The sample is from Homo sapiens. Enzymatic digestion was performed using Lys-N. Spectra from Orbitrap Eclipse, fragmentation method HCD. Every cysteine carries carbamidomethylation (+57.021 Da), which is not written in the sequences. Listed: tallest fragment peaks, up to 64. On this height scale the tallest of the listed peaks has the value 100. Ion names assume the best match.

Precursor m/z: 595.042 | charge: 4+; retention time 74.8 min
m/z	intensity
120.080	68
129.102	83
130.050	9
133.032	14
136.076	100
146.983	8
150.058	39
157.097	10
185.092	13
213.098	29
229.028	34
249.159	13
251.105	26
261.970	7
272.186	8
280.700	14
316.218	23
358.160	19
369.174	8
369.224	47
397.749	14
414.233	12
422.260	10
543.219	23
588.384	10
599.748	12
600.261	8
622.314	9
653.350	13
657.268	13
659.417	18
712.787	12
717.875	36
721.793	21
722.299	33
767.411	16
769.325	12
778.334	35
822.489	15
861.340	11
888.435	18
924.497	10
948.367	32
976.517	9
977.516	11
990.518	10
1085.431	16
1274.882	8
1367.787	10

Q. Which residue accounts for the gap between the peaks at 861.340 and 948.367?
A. The gap equals 87.027 and corresponds to serine (S), which has a residue mass of 87.032.

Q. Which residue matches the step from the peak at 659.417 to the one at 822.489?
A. A gap of 163.072 fits tyrosine (Y), residue mass 163.063.

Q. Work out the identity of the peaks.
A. y2+ +HG (213.10) | y7+ (861.34) | y8+ +S (948.37) | y9+ +H (1085.43) | y9++ (543.22) | y10++ +L (599.75) | y11++ +D (657.27) | y12++ +E (721.79) | y13++ +L (778.33) | b2++ +KK (129.10) | b5+ +LAF (588.38) | b6+ +A (659.42) | b7+ +Y (822.49) | y12-H2O++ (712.79) | y13-H2O++ (769.33) | int LED (358.16) | immonium F (120.08) | immonium Y (136.08) | y12++ 13C (722.30)

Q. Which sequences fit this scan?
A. KKLAFAYLEDLHSEFDEQHG, very high

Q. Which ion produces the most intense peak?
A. m/z 136.076: immonium Y, the immonium ion of tyrosine.